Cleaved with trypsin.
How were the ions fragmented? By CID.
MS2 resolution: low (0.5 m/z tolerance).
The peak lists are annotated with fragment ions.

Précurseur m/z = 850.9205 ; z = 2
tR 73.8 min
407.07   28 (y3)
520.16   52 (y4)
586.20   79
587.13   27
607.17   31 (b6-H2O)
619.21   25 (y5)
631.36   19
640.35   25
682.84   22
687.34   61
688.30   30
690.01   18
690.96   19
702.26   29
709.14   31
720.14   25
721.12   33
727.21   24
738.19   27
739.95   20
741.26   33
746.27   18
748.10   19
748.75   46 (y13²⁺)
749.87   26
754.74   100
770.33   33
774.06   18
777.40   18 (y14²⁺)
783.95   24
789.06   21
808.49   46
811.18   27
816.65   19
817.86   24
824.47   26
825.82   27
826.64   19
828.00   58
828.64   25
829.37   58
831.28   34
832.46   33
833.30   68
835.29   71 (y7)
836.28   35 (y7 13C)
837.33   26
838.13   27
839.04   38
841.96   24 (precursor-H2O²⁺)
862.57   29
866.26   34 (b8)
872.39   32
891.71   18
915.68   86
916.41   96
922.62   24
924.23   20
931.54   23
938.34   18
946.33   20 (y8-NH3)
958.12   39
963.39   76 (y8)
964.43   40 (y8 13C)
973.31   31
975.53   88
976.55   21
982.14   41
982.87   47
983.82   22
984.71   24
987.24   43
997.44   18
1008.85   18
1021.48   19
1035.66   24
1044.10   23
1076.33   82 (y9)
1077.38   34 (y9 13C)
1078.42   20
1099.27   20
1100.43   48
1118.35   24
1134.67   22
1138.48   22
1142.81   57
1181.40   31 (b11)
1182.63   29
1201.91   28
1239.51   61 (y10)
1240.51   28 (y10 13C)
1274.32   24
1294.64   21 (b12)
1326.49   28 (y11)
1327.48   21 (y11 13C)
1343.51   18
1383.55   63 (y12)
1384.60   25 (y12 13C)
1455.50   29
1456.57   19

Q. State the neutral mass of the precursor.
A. Subtract 1.00728 from the m/z and multiply the result by 2: 1699.826 Da.

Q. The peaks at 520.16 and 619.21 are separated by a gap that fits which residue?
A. Gap 99.05: valine (V), residue mass 99.07.

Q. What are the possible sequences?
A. FGIGSYLQSEVIECR, probability 99%

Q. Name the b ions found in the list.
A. b8, b11 and b12.

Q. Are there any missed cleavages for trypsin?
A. None were missed.

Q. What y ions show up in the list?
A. y3, y4, y5, y7, y8, y9, y10, y11, y12, y13 and y14.